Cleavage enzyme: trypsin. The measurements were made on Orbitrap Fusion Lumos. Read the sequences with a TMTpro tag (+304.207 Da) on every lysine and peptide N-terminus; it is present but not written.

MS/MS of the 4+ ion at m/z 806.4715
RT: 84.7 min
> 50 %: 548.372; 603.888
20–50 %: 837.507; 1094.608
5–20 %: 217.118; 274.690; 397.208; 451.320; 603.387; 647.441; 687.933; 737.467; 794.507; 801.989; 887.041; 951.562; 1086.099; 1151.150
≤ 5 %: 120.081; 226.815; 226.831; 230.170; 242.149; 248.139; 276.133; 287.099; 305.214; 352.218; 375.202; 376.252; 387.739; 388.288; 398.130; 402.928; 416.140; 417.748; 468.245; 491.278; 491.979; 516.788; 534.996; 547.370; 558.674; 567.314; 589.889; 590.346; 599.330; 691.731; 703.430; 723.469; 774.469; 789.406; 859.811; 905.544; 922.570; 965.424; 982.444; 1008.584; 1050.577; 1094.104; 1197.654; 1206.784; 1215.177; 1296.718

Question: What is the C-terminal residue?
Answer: K, lysine.

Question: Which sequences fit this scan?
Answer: ADVLAKPAVEAVENGDIQFVPK
Confidence: secure, 99%
Competing matches: n/a

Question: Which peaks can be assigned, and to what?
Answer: 451.320 is y1+ +K, 548.372 is y2+ +P, 274.690 is y2++, 647.441 is y3+ +V, 794.507 is y4+ +F, 922.570 is y5+ +Q, 376.252 is b1+ +A, 491.278 is b2+ +D, 590.346 is b3+ +V, 703.430 is b4+ +L, 774.469 is b5+ +A, 603.888 is b6++ +K, 687.933 is b8++ +PA, 737.467 is b9++ +V, 801.989 is b10++ +E, 837.507 is b11++ +A, 887.041 is b12++ +V, 951.562 is b13++ +E, 1008.584 is b14++ +N, 1094.608 is b16++ +GD, 1151.150 is b17++ +I, 1215.177 is b18++ +Q, 905.544 is y5-NH3+, 1086.099 is b16-NH3++, 242.149 is int IQ, 248.139 is int QF-CO, 276.133 is int QF, 287.099 is int NGD, 375.202 is int QFV, 397.208 is int PAVE, 416.140 is int ENGD, 468.245 is int PAVEA, 567.314 is int PAVEAV, 120.081 is imm F, 305.214 is whole tag